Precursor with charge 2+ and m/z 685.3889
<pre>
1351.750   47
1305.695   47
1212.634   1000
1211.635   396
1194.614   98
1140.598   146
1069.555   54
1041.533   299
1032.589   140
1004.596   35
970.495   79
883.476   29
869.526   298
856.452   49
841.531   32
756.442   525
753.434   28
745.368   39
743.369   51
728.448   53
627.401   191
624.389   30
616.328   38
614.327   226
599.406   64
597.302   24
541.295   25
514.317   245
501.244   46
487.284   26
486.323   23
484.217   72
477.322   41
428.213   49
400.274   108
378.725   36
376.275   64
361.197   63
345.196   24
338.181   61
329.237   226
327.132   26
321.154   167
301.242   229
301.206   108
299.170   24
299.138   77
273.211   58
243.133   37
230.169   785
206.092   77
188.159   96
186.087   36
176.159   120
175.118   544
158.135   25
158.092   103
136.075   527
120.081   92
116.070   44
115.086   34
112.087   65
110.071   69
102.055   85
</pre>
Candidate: (+229.16)-VANIELYYR (prob. 0.99)
Mods: a TMT 6/10/11-plex tag on the N-terminus; Formula: C61[13C]4H101N14[15N]O17; Matched intensity: 65%; Backbone bonds with an ion: 8 of 8; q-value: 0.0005; Species: Nematostella vectensis; Order not fixed by the main ion series: none
Matched peaks: y1 (175.12), y2 (338.18), y3 (501.24), y4 (614.33), y5 (743.37), y6 (856.45), y7 (970.50), y8 (1041.53), b1 (329.24), b2 (400.27), b3 (514.32), b4 (627.40), b5 (756.44), b6 (869.53), b7 (1032.59), y1-17 (158.09), y2-17 (321.15), y3-17 (484.22), y4-17 (597.30), a1 (301.24), a3 (486.32), a4 (599.41), a5 (728.45), a6 (841.53), a7 (1004.60), int AN (186.09), int IE (243.13), int YY-28 (299.14), int ANI (299.17), int YY (327.13), int ANIE (428.21), immonium E (102.06), immonium R-17 (112.09), immonium Y (136.08), whole tag (230.17)

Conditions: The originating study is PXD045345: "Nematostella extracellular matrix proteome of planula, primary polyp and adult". The sample was sourced from Nematostella vectensis. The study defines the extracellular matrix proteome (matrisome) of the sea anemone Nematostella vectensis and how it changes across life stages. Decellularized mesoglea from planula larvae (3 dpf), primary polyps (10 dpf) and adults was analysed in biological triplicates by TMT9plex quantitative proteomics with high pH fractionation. Experimental condition: material: decellularized mesoglea (extracellular matrix). For digestion, trypsin was used. The mass spectrometer used for acquisition was Q Exactive.